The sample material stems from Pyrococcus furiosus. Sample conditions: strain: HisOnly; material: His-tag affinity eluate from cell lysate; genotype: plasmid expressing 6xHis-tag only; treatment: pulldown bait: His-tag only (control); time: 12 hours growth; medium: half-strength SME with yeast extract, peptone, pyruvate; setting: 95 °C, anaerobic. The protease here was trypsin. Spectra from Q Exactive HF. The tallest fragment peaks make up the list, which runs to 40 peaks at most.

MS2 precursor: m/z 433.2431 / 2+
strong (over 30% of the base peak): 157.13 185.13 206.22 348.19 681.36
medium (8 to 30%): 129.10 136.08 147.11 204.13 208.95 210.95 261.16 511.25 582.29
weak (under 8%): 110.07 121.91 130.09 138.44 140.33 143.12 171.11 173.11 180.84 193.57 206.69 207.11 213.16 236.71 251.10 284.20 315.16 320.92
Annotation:
- 157.13: a2
- 681.36: y7
- 348.19: y4
- 582.29: y6
- 511.25: y5
- 261.16: y3
- 136.08: imm(Y)
- 129.10: y1-H2O
- 204.13: y2
- 147.11: y1
- 143.12: internal VA-CO
- 171.11: internal VA
- 284.20: b3
- 130.09: y1-NH3
- 213.16: internal IV
- 251.10: internal YS
What it could be: {"AIVAYSGGK": "high, 99%"}
Modified residues: none
Molecular formula: C39H64N10O12
Mass error: +1.3 ppm
Intensity explained: 69%
Bonds covered: 7 of 8
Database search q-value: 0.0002
Protein match: N-type ATP pyrophosphatase superfamily (PFDSM3638_00875, A0A5C0XMK9)
Precursor neutral mass: 864.472 Da
Order not shown by the fragments: A1-I2